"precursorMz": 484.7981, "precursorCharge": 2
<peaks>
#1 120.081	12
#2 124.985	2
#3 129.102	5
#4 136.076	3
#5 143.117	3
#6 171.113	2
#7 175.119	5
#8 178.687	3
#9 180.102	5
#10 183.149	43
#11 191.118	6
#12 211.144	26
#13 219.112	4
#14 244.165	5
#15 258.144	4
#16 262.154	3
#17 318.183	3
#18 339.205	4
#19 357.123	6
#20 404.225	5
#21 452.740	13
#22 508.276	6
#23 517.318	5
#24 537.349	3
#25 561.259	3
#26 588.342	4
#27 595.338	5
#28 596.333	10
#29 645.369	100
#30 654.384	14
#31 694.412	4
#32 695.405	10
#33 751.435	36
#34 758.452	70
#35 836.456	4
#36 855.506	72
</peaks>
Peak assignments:
- internal-IG-28, 143.117
- internal-IG, 171.113
- y_1, 175.119
- a_2, 183.149
- b_2, 211.144
- internal-PIGA, 339.205
- y_3, 404.225
- y_5, 588.342
- y_6, 645.369
- y_7, 758.452
- y_8, 855.506
Top candidate: LPIGALTQR, probability 0.99
Mods: none; Chemical formula: C43H77N13O12; Error: +0.2 ppm; Matched intensity: 66%; Bonds covered: 6 of 8; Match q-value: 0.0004; Neutral mass: 967.582 Da; Residues the ladder does not order: A5-L6, T7-Q8

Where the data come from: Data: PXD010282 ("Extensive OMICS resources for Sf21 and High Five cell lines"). Species in the dataset: Spodoptera frugiperda and Trichoplusia ni. Sample details: strain: High Five; material: cells; extract: tryptic peptides, high pH reversed-phase prefractionated; method: MaxQuant Andromeda peak list, HCD FTMS. Digested with trypsin. Fragment m/z values are singly charged equivalents where a charge could be assigned, and as recorded otherwise.